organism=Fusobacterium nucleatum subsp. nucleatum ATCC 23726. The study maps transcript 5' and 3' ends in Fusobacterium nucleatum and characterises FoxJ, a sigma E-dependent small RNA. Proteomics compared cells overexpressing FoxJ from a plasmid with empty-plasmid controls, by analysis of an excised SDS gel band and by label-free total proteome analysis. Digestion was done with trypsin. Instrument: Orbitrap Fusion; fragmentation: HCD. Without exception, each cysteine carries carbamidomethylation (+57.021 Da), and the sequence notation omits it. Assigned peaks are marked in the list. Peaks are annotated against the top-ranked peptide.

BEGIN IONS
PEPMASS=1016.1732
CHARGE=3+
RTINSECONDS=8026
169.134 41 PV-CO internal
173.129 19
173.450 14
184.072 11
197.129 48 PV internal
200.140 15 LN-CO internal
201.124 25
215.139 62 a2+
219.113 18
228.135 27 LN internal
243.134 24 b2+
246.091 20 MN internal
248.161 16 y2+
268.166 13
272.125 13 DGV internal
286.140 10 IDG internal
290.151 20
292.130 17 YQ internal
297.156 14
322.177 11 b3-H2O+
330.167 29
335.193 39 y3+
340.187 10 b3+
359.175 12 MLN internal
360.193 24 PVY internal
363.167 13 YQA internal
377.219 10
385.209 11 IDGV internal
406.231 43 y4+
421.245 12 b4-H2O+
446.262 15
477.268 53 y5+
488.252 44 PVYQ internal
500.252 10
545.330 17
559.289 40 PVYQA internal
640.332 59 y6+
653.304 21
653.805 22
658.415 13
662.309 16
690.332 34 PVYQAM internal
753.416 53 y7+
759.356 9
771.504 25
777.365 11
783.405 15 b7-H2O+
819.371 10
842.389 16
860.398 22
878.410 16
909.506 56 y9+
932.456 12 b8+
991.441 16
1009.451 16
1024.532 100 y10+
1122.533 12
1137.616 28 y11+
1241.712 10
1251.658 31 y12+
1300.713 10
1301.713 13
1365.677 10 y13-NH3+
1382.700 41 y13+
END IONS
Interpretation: EIPVYQAMSTMLNSVMNIDGVLYAASTK (99%)
Chemical formula: C133H216N32O43S3 | Monoisotopic mass: 3045.4861 Da | Mass error: +3.8 ppm | Share of listed intensity explained: 69% | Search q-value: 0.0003 | From protein: Glutathione hydrolase proenzyme (ggt, D5REB7) | Location: 520-547 | Protein's organism: Fusobacterium nucleatum | Neutral mass: 3045.498 Da